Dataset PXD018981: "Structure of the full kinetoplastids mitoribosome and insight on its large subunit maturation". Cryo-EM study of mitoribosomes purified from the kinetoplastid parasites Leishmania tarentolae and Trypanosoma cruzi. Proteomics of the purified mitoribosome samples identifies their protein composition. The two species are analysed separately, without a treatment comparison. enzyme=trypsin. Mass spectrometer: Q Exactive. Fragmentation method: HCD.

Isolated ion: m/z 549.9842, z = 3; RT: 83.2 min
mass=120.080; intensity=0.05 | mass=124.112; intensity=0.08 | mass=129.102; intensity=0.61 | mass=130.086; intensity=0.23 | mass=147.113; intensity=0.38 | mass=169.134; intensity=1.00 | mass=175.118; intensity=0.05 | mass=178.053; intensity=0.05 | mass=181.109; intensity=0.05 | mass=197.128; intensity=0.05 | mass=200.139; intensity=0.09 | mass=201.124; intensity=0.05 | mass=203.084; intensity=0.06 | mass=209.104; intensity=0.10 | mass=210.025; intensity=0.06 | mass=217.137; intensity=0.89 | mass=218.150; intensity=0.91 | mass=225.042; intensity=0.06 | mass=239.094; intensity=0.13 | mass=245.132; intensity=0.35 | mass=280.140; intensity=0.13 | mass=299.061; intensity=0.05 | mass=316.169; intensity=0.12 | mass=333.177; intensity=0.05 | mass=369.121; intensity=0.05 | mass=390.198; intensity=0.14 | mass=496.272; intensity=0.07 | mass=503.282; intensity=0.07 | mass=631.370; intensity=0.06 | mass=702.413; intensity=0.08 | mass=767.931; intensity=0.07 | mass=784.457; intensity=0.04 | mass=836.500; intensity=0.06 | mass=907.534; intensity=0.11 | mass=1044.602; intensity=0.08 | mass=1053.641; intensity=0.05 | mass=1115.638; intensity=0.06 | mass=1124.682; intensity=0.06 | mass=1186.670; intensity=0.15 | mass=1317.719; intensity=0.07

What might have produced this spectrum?
IMAAHALRAPLLGDAK
Estimated confidence: 0.99
Runners-up: none

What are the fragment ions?
129.102: y1-H2O, 130.086: y1-NH3, 147.113: y1, 181.109: internal AH-CO, 200.139: y2-H2O, 201.124: y2-NH3, 203.084: internal MA, 209.104: internal AH, 217.137: a2, 218.150: y2, 245.132: b2, 280.140: internal AAH, 316.169: b3, 333.177: y3, 390.198: y4, 503.282: y5, 631.370: y12^2, 702.413: y14^2, 767.931: y15^2, 784.457: y8, 1053.641: y10, 1124.682: y11

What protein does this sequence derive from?
Pseudouridylate synthase RPUSD4, mitochondrial (LtaPh_0102800, A0A640K7I0, Leishmania tarentolae), residues 324 to 339.

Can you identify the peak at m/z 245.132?
That peak, m/z 245.132, is b2: the first 2 residues (IM), charge 1+.

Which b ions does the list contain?
b2 and b3.

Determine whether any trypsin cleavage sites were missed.
1, located after R8.